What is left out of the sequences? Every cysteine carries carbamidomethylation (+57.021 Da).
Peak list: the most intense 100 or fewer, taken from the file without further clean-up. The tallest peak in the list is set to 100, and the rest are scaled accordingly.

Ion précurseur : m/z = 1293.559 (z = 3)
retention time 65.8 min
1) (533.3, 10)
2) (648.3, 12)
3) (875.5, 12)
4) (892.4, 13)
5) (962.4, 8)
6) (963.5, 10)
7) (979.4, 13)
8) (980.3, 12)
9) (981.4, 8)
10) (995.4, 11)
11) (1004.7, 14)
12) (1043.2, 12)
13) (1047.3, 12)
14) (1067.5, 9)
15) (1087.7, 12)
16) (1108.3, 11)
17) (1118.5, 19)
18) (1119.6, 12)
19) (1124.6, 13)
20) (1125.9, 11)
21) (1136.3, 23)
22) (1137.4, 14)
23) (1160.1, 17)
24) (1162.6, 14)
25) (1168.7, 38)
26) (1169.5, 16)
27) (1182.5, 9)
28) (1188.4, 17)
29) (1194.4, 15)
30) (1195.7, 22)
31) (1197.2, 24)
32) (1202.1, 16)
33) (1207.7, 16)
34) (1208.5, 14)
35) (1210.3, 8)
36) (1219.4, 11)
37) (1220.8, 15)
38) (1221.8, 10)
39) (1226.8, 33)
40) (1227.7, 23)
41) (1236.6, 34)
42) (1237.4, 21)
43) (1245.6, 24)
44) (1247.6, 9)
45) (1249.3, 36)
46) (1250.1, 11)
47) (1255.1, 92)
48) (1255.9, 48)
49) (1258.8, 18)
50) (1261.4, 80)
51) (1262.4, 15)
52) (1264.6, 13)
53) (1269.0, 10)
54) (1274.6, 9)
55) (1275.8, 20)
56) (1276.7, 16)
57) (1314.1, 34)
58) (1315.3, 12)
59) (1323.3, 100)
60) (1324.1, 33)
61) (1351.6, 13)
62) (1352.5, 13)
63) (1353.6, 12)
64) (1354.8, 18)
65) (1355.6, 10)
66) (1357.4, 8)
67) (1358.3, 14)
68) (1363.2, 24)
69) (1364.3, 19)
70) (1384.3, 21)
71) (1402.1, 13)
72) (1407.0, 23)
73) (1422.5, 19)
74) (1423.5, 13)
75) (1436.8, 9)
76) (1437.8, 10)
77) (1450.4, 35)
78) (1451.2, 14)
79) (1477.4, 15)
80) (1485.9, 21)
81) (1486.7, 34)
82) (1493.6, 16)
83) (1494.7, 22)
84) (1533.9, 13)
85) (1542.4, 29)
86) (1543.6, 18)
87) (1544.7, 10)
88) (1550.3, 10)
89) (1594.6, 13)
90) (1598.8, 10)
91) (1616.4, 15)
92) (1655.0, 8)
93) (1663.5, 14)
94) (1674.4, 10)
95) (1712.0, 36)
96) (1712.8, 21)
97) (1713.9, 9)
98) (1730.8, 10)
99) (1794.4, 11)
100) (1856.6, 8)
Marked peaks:
ion	m/z
y(5)	533.3
y(6)	648.3
y(8)	892.4
y(9)	979.4
y(10)	1108.3
y(11)	1236.6
y(12)	1351.6
y(13)	1422.5
y(14)	1493.6
y(15)	1594.6
y(22)++	1168.7
y(24)++	1274.6
y(25)++	1323.3
y(27)++	1450.4
y(29)++	1542.4
y(30)++	1598.8
y(31)++	1663.5
y(32)++	1712.0
b(11)	1067.5
b(20)++	1043.2
b(31)++	1616.4
y(28)-H3PO4++	1436.8
y(9)-NH3 or b(10)-H2O	962.4
b(25)++ or y(36)+++	1264.6
y(11) isotope	1237.4
y(12) isotope	1352.5
y(13) isotope	1423.5
Sequence: SNGPTPELLASS[Phospho]PPDNKSPDEATAADQESEDDLSASR
Assignment confidence: favoured, 75%
Alternative assignments: SNGPTPELLASSPPDNKS[Phospho]PDEATAADQESEDDLSASR - outside chance, 20%
Same sequence; the site is what is uncertain.
Source protein: FERM, ARHGEF and pleckstrin domain-containing protein 1 (Farp1, F8VPU2)
Protein's organism: Mus musculus

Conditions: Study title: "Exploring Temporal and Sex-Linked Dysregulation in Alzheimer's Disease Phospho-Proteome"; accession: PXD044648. Sample: Mus musculus. Sample details: material: hippocampus; time: 9 months of age; extract: TiO2-enriched phosphopeptides. The digestion used trypsin. Instrument: LTQ Orbitrap Elite (fragmentation by CID). Fragment tolerance: 0.5 m/z.